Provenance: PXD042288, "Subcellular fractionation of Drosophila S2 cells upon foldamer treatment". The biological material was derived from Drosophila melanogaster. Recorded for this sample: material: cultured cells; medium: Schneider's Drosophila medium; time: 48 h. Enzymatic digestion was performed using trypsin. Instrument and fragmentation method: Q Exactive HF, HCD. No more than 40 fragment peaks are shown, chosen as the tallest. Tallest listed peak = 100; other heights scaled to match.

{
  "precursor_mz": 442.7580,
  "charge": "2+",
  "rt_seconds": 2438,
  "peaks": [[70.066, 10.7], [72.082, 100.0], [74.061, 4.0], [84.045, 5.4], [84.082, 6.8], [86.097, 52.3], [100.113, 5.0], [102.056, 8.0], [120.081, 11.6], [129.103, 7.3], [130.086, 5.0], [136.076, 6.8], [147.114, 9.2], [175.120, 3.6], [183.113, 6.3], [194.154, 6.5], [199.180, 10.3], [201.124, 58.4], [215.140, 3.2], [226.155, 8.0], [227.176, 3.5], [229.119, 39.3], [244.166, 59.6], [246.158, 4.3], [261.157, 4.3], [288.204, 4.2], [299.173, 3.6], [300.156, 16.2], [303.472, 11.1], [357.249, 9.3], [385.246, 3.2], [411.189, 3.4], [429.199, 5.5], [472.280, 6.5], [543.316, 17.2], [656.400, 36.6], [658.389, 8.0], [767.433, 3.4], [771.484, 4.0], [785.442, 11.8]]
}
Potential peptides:
  VELADLPK (confident, 99%)
Mods: none | Elemental formula: C40H69N9O13 | Monoisotopic mass: 883.5015 Da | Precursor error: -0.0 ppm | Bond coverage: 7 of 7 | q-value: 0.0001 | Protein: Twinfilin (twf, Q9VFM9) | Protein positions: 220-227 | Species: Drosophila melanogaster | Stretches of unproven order: none
Assigned peaks:
* 70.066 = immonium P
* 72.082 = immonium V
* 84.045 = immonium E-H2O
* 84.082 = immonium K-NH3
* 86.097 = immonium L/I
* 102.056 = immonium E
* 129.103 = y1-H2O
* 130.086 = y1-NH3
* 147.114 = y1
* 201.124 = a2
* 226.155 = y2-H2O
* 229.119 = b2
* 244.166 = y2
* 300.156 = int. LAD
* 357.249 = y3
* 429.199 = int. ELAD
* 472.280 = y4
* 543.316 = y5
* 656.400 = y6
* 767.433 = y7-H2O
* 785.442 = y7